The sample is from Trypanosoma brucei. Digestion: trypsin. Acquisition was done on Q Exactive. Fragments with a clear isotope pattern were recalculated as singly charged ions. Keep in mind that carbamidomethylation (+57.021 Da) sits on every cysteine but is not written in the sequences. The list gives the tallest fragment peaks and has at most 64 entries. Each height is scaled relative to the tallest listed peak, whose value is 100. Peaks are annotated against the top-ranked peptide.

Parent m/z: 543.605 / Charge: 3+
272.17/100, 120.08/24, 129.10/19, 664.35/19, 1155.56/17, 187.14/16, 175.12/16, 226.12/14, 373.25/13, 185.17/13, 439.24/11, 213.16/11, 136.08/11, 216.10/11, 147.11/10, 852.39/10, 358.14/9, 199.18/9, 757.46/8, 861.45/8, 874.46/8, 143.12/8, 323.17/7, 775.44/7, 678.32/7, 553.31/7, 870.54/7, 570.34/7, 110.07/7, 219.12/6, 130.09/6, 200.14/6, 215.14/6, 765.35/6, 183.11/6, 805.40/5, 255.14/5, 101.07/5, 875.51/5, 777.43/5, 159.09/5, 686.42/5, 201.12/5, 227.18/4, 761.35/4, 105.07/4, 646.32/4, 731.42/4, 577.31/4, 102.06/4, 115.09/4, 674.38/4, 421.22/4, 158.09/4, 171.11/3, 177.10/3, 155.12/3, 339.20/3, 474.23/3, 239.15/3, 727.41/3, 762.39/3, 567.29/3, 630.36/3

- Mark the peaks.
  175.12 y1; 272.17 y2; 474.23 y4; 678.32 y6; 765.35 y7; 852.39 y8; 439.24 b3; 664.35 b5; 777.43 b6; 158.09 y1-NH3; 255.14 y2-NH3; 421.22 b3-H2O; 183.11 int IS-H2O; 201.12 int IS; 226.12 int PQ; 339.20 int PQI; 101.07 imm. Q; 120.08 imm. F; 136.08 imm. Y

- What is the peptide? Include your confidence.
  1. KYFPQISSGFSDPR (99%)

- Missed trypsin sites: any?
  1 left uncut: after K1.

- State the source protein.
  Spermidine synthase, putative (Tb09.v1.0380, Q38EH6), residues 129 to 142.